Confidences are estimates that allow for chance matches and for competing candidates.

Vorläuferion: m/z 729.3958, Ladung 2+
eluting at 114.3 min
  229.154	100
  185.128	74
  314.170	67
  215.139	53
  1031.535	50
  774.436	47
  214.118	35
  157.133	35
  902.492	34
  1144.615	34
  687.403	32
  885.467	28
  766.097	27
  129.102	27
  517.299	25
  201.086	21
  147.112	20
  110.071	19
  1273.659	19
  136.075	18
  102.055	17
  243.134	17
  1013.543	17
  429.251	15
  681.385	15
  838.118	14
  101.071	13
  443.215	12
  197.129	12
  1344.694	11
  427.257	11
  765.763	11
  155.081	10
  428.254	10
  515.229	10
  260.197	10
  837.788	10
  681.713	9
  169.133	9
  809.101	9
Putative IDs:
#1 IAELEQSGLGAELK - high
Formula: C63H108N16O23; Backbone bonds with an ion: 10 of 13; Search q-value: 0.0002; Protein: ATP synthase mitochondrial F1 complex assembly factor 1 (ATPAF1, Q5TC12); Location: 307-320; Protein's organism: Homo sapiens; Precursor neutral mass: 1456.777 Da; Cleavage: one end was not made by the enzyme
Peak identities: b2 (185.13), b3 (314.17), int(EL-CO) (215.14), y10 (1031.54), y8 (774.44), a2 (157.13), y9 (902.49), y11 (1144.62), y7 (687.40), y9-NH3 (885.47), y1-H2O (129.10), y5 (517.30), int(AE) (201.09), y1 (147.11), y12 (1273.66), Imm-E (102.06), int(EL) (243.13), Imm-Q (101.07), int(AELE) (443.22), y13 (1344.69), b4 (427.26), y2 (260.20)

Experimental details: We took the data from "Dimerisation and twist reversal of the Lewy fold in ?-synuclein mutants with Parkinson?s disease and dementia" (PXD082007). Species of origin: Homo sapiens. Experimental condition: material: brain; extract: sarkosyl-insoluble fraction; method: label-free LC-MS/MS, Q Exactive Plus. Digestion: trypsin. The data were collected using HCD fragmentation.